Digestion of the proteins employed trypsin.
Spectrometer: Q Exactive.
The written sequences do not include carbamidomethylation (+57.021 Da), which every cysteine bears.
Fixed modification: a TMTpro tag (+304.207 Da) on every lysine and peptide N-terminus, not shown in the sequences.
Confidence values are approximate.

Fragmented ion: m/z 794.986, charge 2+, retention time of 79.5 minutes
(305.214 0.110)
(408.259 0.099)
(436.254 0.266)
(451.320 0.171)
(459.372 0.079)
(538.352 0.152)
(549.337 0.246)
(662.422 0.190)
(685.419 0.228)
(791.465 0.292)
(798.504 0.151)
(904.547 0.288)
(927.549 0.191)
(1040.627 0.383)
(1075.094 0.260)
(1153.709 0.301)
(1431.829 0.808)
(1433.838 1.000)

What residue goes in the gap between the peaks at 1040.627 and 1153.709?
The difference is 113.082, which corresponds to leucine or isoleucine (L/I), residue mass 113.084.

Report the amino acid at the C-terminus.
That is lysine (K).

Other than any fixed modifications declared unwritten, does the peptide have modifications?
No.

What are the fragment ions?
y1 +K = 451.320, y2 +S = 538.352, y3 +F = 685.419, y4 +L = 798.504, y5 +E = 927.549, y6 +L = 1040.627, y7 +I = 1153.709, b1 +M = 436.254, b2 +I = 549.337, b3 +L = 662.422, b4 +E = 791.465, b5 +L = 904.547, a1 = 408.259, cleaved tag = 305.214

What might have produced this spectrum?
MILELFSK (prob. 99%)

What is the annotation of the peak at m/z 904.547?
Ion b5 is the peak at m/z 904.547: the first 5 residues (MILEL), charge 1+.

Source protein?
Glutathione S-transferase omega-1 (GSTO1, P78417), residues 115 to 122.

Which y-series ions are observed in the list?
y1, y2, y3, y4, y5, y6 and y7.